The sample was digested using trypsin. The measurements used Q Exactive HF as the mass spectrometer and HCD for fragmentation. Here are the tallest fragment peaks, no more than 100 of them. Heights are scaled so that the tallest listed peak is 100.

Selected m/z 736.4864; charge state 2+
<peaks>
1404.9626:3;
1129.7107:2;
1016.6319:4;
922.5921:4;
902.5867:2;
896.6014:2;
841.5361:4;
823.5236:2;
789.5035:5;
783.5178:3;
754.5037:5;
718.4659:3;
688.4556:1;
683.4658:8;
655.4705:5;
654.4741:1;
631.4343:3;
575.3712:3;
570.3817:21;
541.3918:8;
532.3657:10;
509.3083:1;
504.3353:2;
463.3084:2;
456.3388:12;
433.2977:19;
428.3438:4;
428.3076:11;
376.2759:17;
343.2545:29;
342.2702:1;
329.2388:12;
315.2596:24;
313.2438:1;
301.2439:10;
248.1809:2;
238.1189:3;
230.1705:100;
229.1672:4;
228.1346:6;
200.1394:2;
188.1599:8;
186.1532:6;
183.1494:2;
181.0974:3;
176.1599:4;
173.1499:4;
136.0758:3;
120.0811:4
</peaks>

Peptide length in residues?
10 residues long.

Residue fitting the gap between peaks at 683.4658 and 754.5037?
Delta = 71.0379; match: alanine (A) (residue mass 71.0371).

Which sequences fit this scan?
[TMT6plex]-IINIASVVGK[TMT6plex]
Certainty: 99%
Alternative assignments: -

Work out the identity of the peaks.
{"y1+": 376.2759, "y2+": 433.2977, "y3+": 532.3657, "y4+": 631.4343, "y5+": 718.4659, "y6+": 789.5035, "y7+": 902.5867, "y8+": 1016.6319, "y9+": 1129.7107, "b1+": 343.2545, "b2+": 456.3388, "b3+": 570.3817, "b4+": 683.4658, "b5+": 754.5037, "b6+": 841.5361, "b6-H2O+": 823.5236, "b7-H2O+": 922.5921, "a1+": 315.2596, "a2+": 428.3438, "a4+": 655.4705, "int IN-CO": 200.1394, "int IN": 228.1346, "intact tag": 230.1705}

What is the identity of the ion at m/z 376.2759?
m/z 376.2759, ion y1+, the last residue (K), charge 1+.

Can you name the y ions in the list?
y1, y2, y3, y4, y5, y6, y7, y8 and y9.

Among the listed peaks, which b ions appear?
b1, b2, b3, b4, b5 and b6.